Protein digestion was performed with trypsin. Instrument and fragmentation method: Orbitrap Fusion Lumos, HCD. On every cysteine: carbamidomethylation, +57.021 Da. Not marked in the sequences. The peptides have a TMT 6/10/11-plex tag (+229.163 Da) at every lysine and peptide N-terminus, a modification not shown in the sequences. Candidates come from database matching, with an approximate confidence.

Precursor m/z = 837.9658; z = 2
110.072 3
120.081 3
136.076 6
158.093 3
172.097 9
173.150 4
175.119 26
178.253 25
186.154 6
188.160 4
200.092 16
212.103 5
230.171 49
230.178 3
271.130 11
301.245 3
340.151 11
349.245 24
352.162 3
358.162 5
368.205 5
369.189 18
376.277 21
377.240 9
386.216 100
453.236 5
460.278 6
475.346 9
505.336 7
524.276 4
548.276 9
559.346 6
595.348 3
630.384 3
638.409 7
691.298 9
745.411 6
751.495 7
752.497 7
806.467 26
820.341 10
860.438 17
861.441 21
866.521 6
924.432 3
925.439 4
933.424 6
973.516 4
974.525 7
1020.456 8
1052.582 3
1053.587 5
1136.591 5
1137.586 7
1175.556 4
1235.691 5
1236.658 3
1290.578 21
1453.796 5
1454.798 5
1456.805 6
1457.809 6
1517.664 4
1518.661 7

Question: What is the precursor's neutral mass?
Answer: That works out to 1673.917 Da: (m/z − 1.00728) × 2.

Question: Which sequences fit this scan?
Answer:
#1 FM[Oxidation]VADDIYVK (0.99)

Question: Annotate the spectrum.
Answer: 120.081 immonium F, 136.076 immonium Y, 230.171 tag ion, 349.245 a1, 376.277 y1, 377.240 b1, 460.278 b2-CH4SO, 475.346 y2, 524.276 b2, 559.346 b3-CH4SO, 595.348 a3, 630.384 b4-CH4SO, 638.409 y3, 745.411 b5-CH4SO, 751.495 y4, 860.438 b6-CH4SO, 866.521 y5, 924.432 b6, 973.516 b7-CH4SO, 1052.582 y7, 1136.591 b8-CH4SO

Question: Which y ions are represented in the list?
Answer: y1, y2, y3, y4, y5 and y7.